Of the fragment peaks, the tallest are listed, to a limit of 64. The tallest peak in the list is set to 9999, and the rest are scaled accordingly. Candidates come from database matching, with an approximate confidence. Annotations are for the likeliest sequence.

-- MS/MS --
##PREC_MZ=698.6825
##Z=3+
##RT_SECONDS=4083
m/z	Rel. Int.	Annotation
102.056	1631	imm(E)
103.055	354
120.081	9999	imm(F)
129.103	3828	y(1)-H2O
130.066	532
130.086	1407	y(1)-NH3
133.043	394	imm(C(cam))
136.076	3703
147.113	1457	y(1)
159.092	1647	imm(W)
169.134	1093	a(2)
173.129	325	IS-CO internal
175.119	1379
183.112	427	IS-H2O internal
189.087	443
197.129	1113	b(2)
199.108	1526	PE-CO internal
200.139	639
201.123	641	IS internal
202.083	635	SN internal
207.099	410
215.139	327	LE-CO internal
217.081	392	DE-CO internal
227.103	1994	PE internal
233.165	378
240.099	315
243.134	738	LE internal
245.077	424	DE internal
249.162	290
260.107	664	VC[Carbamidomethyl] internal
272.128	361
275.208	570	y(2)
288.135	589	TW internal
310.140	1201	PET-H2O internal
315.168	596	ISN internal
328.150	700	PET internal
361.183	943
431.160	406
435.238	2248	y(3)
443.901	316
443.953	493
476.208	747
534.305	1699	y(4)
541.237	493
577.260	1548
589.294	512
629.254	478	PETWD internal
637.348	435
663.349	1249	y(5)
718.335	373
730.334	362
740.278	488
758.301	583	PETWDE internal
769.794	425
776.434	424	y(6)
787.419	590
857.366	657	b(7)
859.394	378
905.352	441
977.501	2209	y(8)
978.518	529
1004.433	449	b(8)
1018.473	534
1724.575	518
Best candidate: VPETWDEFISNLEVC[Carbamidomethyl]KK
Match confidence: confident
PTMs: carbamidomethylation on C15
Elemental formula: C94H144N22O30S
Calculated monoisotopic mass: 2093.0139 Da
Explained intensity: 70%
Backbone bonds with an ion: 10 of 16
Source protein: Uncharacterized protein (HMPREF9195_01512, A0AA87NTU1)
Position in protein: 162-178
Order taken from the database: V1-P2, E3-E7, S10-N11

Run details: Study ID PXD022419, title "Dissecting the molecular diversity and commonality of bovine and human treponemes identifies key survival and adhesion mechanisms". Conditions of this sample: material: cell pellet. The digestion used trypsin. Instrument used: Q Exactive.